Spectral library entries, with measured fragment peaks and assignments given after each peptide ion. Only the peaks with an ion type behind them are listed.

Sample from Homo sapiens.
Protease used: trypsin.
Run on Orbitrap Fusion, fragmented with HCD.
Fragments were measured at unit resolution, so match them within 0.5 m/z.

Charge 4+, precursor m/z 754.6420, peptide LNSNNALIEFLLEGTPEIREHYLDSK
120.2	448 Imm-F
129.1	132 y1-H2O
211.1	108 b2-NH3
228.2	159 b2
234.1	403 y2
349.1	169 y3
462.4	99 y4
586.4	389 a6
596.4	85 y15+++ or b6-H2O
597.3	142 b6-NH3
614.3	145 b6
710.4	185 b7-NH3
727.4	224 b7
773.1	880 y13++
837.6	909 y14++
894.1	1000 y15++
950.7	335 y16++
952.5	215 b9-NH3
953.5	102 b9-NH3 13C
969.5	293 b9
970.5	142 b9 13C
1024.2	211 y17++
1088.8	261 y18++
1099.6	117 b10-NH3
1100.6	89 b10-NH3 13C
1116.5	146 b10
1117.6	109 b10 13C
1145.3	133 y19++
1229.7	73 b11
1386.7	118 y11
Confidence: firm

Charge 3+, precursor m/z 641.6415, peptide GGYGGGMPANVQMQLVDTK
129.1	269 y1-H2O
136.1	1000 Imm-Y
147.1	201 y1
248.1	433 y2
260.1	180 b3-H2O
363.2	280 y3
431.3	76 b6-H2O
462.3	211 y4
472.4	92 b11-H2O++
562.2	297 b7-H2O
575.4	267 y5
580.2	118 b7
672.5	199 y12++
685.4	92 y6-H2O
686.4	143 y6-NH3
703.4	209 y6
704.4	48 y6 13C
730.4	52 b9-H2O
748.3	108 b9
834.4	517 y7
835.4	237 y7 13C
845.4	105 b10-NH3
862.4	178 b10
863.4	102 b10 13C
944.5	89 y8-H2O
945.5	194 y8-NH3
946.4	117 y8-NH3 13C
962.5	322 y8
963.5	196 y8 13C
1061.5	102 y9
1175.6	81 y10
1176.6	48 y10 13C
1343.7	65 y12
1344.8	38 y12 13C
Confidence: firm

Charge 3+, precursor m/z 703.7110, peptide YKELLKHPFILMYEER
136.2	748 Imm-Y
175.1	447 y1
217.2	399 y3++
292.2	375 b2
304.2	385 y2
421.2	219 b3
433.2	153 y3
596.3	416 y4
597.3	218 y4 13C
599.4	366 y9++
635.5	404 b10++
667.9	376 y10++
727.3	612 y5
728.4	250 y5 13C
840.4	807 y6
841.3	402 y6 13C
894.5	497 b7-H2O or b14-H2O++
909.7	703 y14++
953.5	574 y7
1100.6	241 y8
1197.6	1000 y9
1198.6	640 y9 13C
1334.7	300 y10
1335.7	126 y10 13C
Confidence: firm

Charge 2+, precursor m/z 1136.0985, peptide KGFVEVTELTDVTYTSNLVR
136.1	1000 Imm-Y
175.1	674 y1
315.2	749 b3-H2O
432.2	758 b4
561.3	435 b5
660.4	903 b6
661.4	380 b6 13C
689.3	440 y6
890.5	434 b8
953.4	852 y8
954.6	361 y8 13C
1003.6	378 b9
1052.6	450 y9
1167.6	488 y10
1168.6	426 y10 13C
1219.6	380 b11
1268.7	887 y11
1269.7	866 y11 13C
1381.6	770 y12
1382.8	408 y12 13C
1510.7	541 y13
1511.9	493 y13 13C
1611.8	745 y14
1612.8	632 y14 13C
1840.0	432 y16
1841.0	456 y16 13C
Confidence: firm